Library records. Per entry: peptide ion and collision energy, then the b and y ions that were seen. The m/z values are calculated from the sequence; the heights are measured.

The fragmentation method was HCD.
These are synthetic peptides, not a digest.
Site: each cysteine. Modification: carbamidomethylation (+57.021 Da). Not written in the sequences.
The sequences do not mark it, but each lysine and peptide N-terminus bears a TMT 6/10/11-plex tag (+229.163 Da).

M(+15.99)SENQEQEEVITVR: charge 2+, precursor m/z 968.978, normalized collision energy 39
175.119=999 y1
274.187=200 y2
375.235=280 y3
377.206=140 b1
464.238=40 b2
488.319=200 y4
587.388=420 y5
593.280=70 b3
707.323=50 b4
716.430=270 y6
835.382=50 b5
845.473=90 y7
964.424=70 b6
973.531=190 y8
1092.483=20 b7
1102.574=100 y9
1221.526=20 b8
1230.632=60 y10
1344.675=120 y11
1350.568=10 b9
1473.718=60 y12
1560.750=80 y13

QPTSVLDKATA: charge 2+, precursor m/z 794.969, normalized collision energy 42
358.229=999 b1
455.282=30 b2
556.329=60 b3
619.398=470 y4
643.361=130 b4
664.403=70 b8++
699.922=20 b9++
734.425=140 y5
742.430=110 b5
750.445=20 b10++
847.509=140 y6
855.514=50 b6
946.577=40 y7
970.541=260 b7
1033.609=50 y8
1134.657=40 y9
1231.710=280 y10

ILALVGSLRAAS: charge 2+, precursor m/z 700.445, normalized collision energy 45
106.050=30 y1
177.087=30 y2
343.254=999 b1
404.225=90 y4
456.338=589 b2
517.309=60 y5
527.375=819 b3
576.887=80 b9++
604.341=30 y6
640.460=669 b4
661.363=90 y7
739.528=170 b5
760.431=90 y8
796.549=160 b6
873.515=70 y9
883.581=120 b7
944.552=110 y10
996.665=50 b8
1057.636=170 y11

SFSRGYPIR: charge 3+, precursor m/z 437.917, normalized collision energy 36
175.119=999 y1
193.132=130 y3++
274.663=10 y4++
288.203=80 y2
317.202=190 b1
354.206=160 b4++
381.224=20 y6++
382.716=170 b5++
385.256=639 y3
424.741=50 y7++
464.248=969 b6++
498.275=80 y8++
512.774=330 b7++
548.319=110 y4
551.303=160 b3
569.316=270 b8++
605.341=460 y5
764.425=10 b5
927.489=20 b6
1024.541=10 b7

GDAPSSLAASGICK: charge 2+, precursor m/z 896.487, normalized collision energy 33
287.192=60 b1
376.276=220 y1
402.219=999 b2
473.256=490 b3
536.306=330 y2
570.308=50 b4
649.390=60 y3
657.341=70 b5
660.363=20 y11++
706.412=170 y4
744.373=120 b6
793.444=250 y5
857.457=160 b7
864.481=240 y6
928.494=180 b8
935.518=220 y7
999.531=120 b9
1048.602=50 y8
1086.563=60 b10
1135.634=50 y9
1143.584=60 b11
1222.666=30 y10
1256.668=60 b12
1319.719=180 y11
1390.756=130 y12
1416.699=20 b13

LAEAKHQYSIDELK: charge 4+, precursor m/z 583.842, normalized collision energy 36
245.184=10 y2++
343.254=50 b1
370.234=220 b6+++
376.276=619 y1
412.920=969 b7+++
414.291=40 b2
467.276=330 y6++
486.318=709 b5++
489.360=470 y2
496.285=340 b9+++
533.980=40 b10+++
543.334=120 b3
554.848=999 b6++
572.322=380 b11+++
597.345=10 y11+++
614.371=40 b4
615.337=70 b12+++
618.402=390 y3
618.877=260 b7++
700.409=120 b8++
733.429=839 y4
743.925=160 b9++
800.467=20 b10++
846.513=200 y5
857.980=120 b11++
922.501=70 b12++
933.545=340 y6
1096.609=130 y7